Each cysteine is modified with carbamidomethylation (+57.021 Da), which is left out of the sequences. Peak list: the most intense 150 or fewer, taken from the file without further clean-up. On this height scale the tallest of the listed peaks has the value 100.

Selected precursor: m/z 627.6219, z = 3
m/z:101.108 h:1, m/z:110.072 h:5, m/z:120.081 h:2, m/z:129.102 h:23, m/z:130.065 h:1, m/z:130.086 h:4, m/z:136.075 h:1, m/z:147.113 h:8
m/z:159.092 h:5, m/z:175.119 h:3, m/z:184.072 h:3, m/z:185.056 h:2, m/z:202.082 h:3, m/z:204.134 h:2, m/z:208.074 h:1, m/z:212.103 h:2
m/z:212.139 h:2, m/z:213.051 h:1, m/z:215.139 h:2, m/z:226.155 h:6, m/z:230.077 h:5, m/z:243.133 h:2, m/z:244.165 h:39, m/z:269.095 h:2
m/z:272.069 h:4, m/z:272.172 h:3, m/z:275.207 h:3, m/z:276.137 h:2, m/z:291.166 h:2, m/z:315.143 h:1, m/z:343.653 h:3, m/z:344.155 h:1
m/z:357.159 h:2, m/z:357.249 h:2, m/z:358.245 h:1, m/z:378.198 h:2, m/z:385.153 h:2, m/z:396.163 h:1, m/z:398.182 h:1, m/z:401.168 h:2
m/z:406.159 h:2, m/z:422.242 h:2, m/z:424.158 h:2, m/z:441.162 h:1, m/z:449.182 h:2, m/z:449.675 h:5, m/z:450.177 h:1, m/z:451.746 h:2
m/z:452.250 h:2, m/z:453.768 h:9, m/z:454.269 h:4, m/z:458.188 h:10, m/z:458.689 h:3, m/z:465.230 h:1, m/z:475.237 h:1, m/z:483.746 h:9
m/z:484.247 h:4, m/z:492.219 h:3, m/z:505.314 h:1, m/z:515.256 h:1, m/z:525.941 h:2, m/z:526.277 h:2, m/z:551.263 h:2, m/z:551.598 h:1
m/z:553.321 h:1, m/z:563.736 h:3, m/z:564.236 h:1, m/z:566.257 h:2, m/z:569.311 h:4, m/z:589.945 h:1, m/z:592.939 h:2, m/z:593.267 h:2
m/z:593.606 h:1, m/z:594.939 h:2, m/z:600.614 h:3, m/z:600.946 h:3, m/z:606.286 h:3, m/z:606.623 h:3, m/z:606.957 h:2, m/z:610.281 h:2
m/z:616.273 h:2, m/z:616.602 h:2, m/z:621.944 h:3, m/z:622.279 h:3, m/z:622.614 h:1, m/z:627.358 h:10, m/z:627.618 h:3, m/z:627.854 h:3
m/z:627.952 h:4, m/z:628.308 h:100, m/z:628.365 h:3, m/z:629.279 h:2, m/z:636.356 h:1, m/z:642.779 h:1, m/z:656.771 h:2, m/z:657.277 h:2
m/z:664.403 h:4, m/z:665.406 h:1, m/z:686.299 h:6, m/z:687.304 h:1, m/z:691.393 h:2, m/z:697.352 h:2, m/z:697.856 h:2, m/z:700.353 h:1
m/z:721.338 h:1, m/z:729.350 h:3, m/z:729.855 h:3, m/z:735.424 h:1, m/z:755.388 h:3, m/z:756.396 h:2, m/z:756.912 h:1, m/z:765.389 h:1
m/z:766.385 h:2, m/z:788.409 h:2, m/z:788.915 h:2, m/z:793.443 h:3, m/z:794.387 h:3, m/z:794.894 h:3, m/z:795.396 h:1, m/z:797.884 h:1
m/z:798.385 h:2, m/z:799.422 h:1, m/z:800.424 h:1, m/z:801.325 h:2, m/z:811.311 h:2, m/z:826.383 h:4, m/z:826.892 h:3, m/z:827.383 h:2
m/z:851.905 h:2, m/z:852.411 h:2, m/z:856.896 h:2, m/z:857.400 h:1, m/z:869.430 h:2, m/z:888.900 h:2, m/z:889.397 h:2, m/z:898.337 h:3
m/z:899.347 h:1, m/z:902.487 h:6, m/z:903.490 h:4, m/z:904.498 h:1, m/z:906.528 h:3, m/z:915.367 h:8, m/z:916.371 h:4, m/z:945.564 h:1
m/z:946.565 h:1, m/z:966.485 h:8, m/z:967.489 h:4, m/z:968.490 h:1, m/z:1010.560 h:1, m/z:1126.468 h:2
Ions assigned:
imm(K): 101.108
imm(H): 110.072
imm(F): 120.081
y1-H2O: 129.102
y1-NH3: 130.086
imm(Y): 136.075
y1: 147.113
imm(W): 159.092
a2: 202.082
b2-NH3: 213.051
b2: 230.077
y2: 275.207
y3-CH4SO: 358.245
y5++: 378.198
a4: 396.163
int(PNW): 398.182
y3: 422.242
b4: 424.158
b8-H2O++: 449.182
b8-NH3++: 449.675
b8-NH3++ 13C: 450.177
y7-CH4SO++: 451.746
y7-CH4SO++ 13C: 452.250
b8++: 458.188
b8++ 13C: 458.689
y7-NH3++: 475.237
y7++: 483.746
y7++ 13C: 484.247
int(YRGD): 492.219
y4-CH4SO: 505.314
y13+++: 551.263
y13+++ 13C: 551.598
b10++: 563.736
b10++ 13C: 564.236
y4: 569.311
parent-CH4SO+++: 606.286
parent-CH4SO+++ 13C: 606.623
parent-CH4SO+++ 13C2: 606.957
parent-NH3+++: 621.944
parent-NH3+++ 13C: 622.279
parent-NH3+++ 13C2: 622.614
parent+++: 627.618
parent+++ 13C: 627.952
b11++: 656.771
b11++ 13C: 657.277
y5-CH4SO: 691.393
y11-CH4SO++: 697.352
y11-CH4SO++ 13C: 697.856
y11++: 729.350
y11++ 13C: 729.855
y5: 755.388
y5 13C: 756.396
y12++: 797.884
y12++ 13C: 798.385
y6: 869.430
b8-NH3: 898.337
b8-NH3 13C: 899.347
y7-CH4SO: 902.487
y7-CH4SO 13C: 903.490
y7-CH4SO 13C2: 904.498
b8: 915.367
b8 13C: 916.371
y7: 966.485
y7 13C: 967.489
y7 13C2: 968.490
b10: 1126.468
Leading candidate: NDGHYRGDPNWFM[Oxidation]KK
Estimated confidence: 0.99
Mods: oxidation on M13; Molecular formula: C83H117N25O24S; Precursor error: +0.8 ppm; Matched intensity: 40%; Bonds covered: 10 of 14; Protein: Transgelin (TAGLN, Q01995); Organism: Homo sapiens; Order not shown by the fragments: N1-D2, Y5-D8

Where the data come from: The sample was prepared from Homo sapiens. Sample conditions: material: right atrium biopsy; clinical group: mitral valve regurgitation; fraction: 2. The enzyme used for digestion was trypsin. The measurements used Q Exactive as the mass spectrometer and HCD for fragmentation.